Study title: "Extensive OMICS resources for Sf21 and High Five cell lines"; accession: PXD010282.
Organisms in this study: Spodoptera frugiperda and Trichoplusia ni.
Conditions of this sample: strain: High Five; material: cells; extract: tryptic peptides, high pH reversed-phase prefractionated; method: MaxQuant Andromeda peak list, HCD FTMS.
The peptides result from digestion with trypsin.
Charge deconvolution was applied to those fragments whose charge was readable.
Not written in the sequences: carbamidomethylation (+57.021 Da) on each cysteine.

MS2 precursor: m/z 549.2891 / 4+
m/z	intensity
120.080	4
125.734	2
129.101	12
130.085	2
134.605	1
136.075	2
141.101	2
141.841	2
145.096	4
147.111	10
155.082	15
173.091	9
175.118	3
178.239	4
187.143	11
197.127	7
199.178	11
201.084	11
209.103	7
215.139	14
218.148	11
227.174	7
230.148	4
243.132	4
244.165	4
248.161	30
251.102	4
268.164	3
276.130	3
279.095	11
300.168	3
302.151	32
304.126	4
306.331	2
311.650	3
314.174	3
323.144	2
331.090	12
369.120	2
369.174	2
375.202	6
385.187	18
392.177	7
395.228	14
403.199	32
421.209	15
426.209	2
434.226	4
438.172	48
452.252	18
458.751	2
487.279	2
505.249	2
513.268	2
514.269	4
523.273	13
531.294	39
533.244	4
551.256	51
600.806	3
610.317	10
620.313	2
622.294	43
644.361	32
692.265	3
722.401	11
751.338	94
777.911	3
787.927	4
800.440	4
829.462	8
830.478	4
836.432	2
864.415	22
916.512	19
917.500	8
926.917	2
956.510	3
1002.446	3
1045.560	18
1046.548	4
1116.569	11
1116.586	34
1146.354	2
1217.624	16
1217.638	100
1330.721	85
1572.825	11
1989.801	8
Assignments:
m/z 147.11: y1+
m/z 218.15: y2+
m/z 434.23: y4+
m/z 644.36: y6+
m/z 829.46: y8+
m/z 916.51: y9+
m/z 458.75: y9++
m/z 1045.56: y10+
m/z 523.27: y10++
m/z 1116.59: y11+
m/z 1217.64: y12+
m/z 1330.72: y13+
m/z 722.40: y14++
m/z 1572.83: y15+
m/z 209.10: b2+
m/z 323.14: b3+
m/z 438.17: b4+
m/z 551.26: b5+
m/z 276.13: b5++
m/z 622.29: b6+
m/z 311.65: b6++
m/z 751.34: b7+
m/z 864.42: b8+
m/z 129.10: y1-H2O+
m/z 130.09: y1-NH3+
m/z 314.17: y6-NH3++
m/z 514.27: y10-H2O++
m/z 600.81: y12-NH3++
m/z 777.91: y15-H2O++
m/z 533.24: b5-H2O+
m/z 145.10: int. TA-CO
m/z 155.08: int. TA-H2O
m/z 173.09: int. TA
m/z 187.14: int. IT-CO
m/z 197.13: int. IT-H2O
m/z 199.18: int. II-CO
m/z 201.08: int. AE
m/z 215.14: int. IT
m/z 227.17: int. II
m/z 243.13: int. EI
Assignment: HANDLAEIITAESGKPLSEAK
Posterior probability: 0.99
Precursor mass error: -0.2 ppm
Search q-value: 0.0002
Protein: Succinate-semialdehyde dehydrogenase, mitochondrial (LOC113497954, A0A7E5VZ48)
Species: Trichoplusia ni
Order not fixed by the main ion series: H1-A2, G14-K15, P16-L17, S18-E19